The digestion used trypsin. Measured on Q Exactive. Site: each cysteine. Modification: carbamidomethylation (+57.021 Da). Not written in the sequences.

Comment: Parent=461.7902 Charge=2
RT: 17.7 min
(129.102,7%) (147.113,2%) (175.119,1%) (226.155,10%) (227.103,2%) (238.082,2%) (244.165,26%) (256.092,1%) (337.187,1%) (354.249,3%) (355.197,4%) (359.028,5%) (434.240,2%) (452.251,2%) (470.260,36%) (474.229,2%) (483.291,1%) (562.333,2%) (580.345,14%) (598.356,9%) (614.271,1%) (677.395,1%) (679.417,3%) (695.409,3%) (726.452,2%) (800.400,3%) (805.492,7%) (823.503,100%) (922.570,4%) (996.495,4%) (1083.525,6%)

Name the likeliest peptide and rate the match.
KPKVEPPK
How sure: fairly confident, 90%
Also possible: KPKVPEPK, doubtful, 5%
The peaks leave doubt about the order of one residue pair.

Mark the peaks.
y4 = 470.260, y2 = 244.165, b2 = 226.155, y1-H2O = 129.102, precursor = 922.570, b3 = 354.249, b6 = 679.417, y4-H2O = 452.251, y1 = 147.113